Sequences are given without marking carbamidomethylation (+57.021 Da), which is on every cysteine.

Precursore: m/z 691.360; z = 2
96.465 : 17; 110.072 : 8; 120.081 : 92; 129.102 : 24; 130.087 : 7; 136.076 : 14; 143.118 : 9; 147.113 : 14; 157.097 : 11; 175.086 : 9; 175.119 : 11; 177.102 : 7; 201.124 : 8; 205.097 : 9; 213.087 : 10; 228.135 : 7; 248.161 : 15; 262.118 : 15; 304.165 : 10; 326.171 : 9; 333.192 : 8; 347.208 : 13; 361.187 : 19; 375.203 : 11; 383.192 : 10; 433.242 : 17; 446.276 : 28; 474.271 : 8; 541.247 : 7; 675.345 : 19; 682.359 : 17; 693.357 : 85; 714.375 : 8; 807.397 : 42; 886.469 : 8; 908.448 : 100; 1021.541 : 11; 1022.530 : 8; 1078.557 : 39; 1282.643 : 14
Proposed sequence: VGFGITNPYGQTK
Estimated probability: 99%
Runners-up: none found
Modified residues: none
Monoisotopic mass: 1380.7038 Da
Intensity explained: 82%
Backbone bonds with an ion: 10 of 12
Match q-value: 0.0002
From protein: UDP-glucose 4-epimerase (WBGene00106915, A0A2A6CI32)
Residues: 168-180
Neutral mass: 1380.705 Da
Assigned peaks: 147.113 y1; 248.161 y2; 433.242 y4; 693.357 y6; 807.397 y7; 908.448 y8; 1021.541 y9; 1078.557 y10; 1282.643 y12; 157.097 b2; 304.165 b3; 361.187 b4; 474.271 b5; 130.087 y1-NH3; 675.345 y6-H2O; 129.102 a2; 333.192 a4; 446.276 a5; 682.359 prec-H2O²⁺; 177.102 int GF-CO; 205.097 int GF; 262.118 int GFG; 375.203 int GFGI; 120.081 Imm-F; 136.076 Imm-Y

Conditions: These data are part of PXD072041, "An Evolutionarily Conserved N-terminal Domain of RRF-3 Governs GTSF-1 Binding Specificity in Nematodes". Organisms in this study: Caenorhabditis briggsae and Pristionchus pacificus. The proteins underwent trypsin digestion. Data were collected with HCD fragmentation on Q Exactive Plus.